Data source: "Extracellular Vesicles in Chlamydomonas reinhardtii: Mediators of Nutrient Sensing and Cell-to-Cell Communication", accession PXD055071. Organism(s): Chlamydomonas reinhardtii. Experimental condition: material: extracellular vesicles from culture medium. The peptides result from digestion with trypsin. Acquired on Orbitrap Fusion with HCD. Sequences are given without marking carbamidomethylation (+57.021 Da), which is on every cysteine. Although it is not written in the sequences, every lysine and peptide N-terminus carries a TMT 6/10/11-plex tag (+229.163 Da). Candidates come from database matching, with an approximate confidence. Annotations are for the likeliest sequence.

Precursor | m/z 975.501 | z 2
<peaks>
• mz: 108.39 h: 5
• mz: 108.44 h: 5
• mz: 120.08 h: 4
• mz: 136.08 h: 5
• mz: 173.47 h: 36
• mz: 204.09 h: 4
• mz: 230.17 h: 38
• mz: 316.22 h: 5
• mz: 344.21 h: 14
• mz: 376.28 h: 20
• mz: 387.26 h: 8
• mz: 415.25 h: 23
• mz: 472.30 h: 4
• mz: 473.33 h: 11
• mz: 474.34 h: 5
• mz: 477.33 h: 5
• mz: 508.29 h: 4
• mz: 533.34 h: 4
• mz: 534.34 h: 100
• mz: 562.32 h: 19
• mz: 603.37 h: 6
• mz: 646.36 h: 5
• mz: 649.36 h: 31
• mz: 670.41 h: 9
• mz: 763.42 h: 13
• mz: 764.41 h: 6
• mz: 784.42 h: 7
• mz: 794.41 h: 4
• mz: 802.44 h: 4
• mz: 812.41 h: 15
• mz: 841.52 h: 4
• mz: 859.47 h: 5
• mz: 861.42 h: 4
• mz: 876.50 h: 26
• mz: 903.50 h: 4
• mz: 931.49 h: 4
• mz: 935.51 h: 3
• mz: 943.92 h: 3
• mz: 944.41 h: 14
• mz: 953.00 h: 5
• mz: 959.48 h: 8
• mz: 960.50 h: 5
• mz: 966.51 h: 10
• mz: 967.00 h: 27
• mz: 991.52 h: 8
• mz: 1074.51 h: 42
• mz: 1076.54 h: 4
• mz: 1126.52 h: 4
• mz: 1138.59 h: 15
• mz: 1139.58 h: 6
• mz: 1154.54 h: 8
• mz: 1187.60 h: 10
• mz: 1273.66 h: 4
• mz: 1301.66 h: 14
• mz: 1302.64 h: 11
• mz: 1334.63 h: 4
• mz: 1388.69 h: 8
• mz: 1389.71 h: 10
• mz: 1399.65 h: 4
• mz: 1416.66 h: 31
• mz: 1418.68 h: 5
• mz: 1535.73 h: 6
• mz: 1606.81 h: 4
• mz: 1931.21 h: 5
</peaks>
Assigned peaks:
y1: 376.28
y3: 534.34
y5: 763.42
y6: 876.50
y7: 991.52
y8: 1138.59
y10: 1388.69
y11: 1535.73
y12: 1606.81
b1: 344.21
b2: 415.25
b3: 562.32
b4: 649.36
b5: 812.41
b6: 959.48
b7: 1074.51
b8: 1187.60
b9: 1301.66
b10: 1416.66
y6-NH3: 859.47
b5-H2O: 794.41
b10-NH3: 1399.65
a1: 316.22
a2: 387.26
a5: 784.42
a6: 931.49
parent-H2O²⁺: 966.51
parent-NH3²⁺: 967.00
imm(F): 120.08
imm(Y): 136.08
intact tag: 230.17
Candidate: NAFSYFDLNN(+0.98)GTK
Match confidence: 0.99
Alternative assignments: -
Modified residues: deamidation on N10 | Theoretical neutral mass: 1948.9936 Da | Intensity explained: 71% | Backbone bonds with an ion: 11 of 12 | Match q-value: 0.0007 | Protein: Uncharacterized protein (CHLRE_18g750047v5, A0A2K3CNK7) | Order taken from the database: G11-T12